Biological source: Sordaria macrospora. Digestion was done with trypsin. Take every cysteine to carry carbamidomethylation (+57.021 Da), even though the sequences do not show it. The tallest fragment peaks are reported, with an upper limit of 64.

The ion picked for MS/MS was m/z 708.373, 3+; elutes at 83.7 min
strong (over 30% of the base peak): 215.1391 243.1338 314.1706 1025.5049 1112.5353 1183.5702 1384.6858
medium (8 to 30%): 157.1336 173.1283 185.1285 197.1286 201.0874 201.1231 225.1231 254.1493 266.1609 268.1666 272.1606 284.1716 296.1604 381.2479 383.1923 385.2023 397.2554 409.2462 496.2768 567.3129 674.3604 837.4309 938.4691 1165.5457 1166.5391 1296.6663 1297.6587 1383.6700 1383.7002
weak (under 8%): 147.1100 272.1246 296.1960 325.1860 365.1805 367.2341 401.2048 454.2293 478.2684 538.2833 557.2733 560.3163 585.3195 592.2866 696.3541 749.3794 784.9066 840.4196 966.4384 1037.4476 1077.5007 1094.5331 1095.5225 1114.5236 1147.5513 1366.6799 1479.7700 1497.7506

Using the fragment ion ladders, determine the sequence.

A neutral mass of 2122.097 Da follows from the precursor at m/z 708.373 with charge 3+.

Take water plus a proton (19.018) as the start and read the y series from the C-terminus:
y1 147.1100: +128.0922 = K
y2 284.1716: +137.0616 = H
y3 397.2554: +113.0838 = L/I
y4 560.3163: +163.0609 = Y
y5 674.3604: +114.0441 = N
y6 837.4309: +163.0705 = Y
y7 938.4691: +101.0382 = T
y8 1025.5049: +87.0358 = S
y9 1112.5353: +87.0304 = S
y10 1183.5702: +71.0349 = A
y11 1296.6663: +113.0961 = L/I
y12 1383.7002: +87.0339 = S
MH+ - last y ion: 739.40 = residues left unassigned

b ions: N-terminus first, starting mass one proton (1.007):
b2 243.1338: +242.1265 = a mass that would fit E + L/I, or K + N
b3 314.1706: +71.0368 = A

Given the precursor mass, the b ion at 314.1706 and the y ion at 1383.7002 break bonds that are 426.24 apart: residues left unassigned

Putting the steps together: {242.1265}A{426.24}SLASSTYNYLHK. This is not a full sequence. L is written for L/I.

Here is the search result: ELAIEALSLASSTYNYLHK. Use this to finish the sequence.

Gap 242.1265 -> EL (242.127)
Gap 426.24 -> IEAL (426.248)
Its calculated mass is 2122.095 Da, and the precursor gives 2122.097.

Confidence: 99%
Marked peaks:
147.1100 → y1
284.1716 → y2
397.2554 → y3
560.3163 → y4
674.3604 → y5
837.4309 → y6
938.4691 → y7
1025.5049 → y8
1112.5353 → y9
1183.5702 → y10
592.2866 → y10++
1296.6663 → y11
1383.7002 → y12
243.1338 → b2
314.1706 → b3
266.1609 → y2-H2O
1094.5331 → y9-H2O
1095.5225 → y9-NH3
1166.5391 → y10-NH3
840.4196 → y15-NH3++
225.1231 → b2-H2O
296.1604 → b3-H2O
409.2462 → b4-H2O
538.2833 → b5-H2O
215.1391 → a2
157.1336 → internal LA-CO
173.1283 → internal LS-CO
185.1285 → internal LA
201.0874 → internal EA
201.1231 → internal LS
254.1493 → internal ALS-H2O
272.1606 → internal ALS
401.2048 → internal EALS
1297.6587 → y11 M+1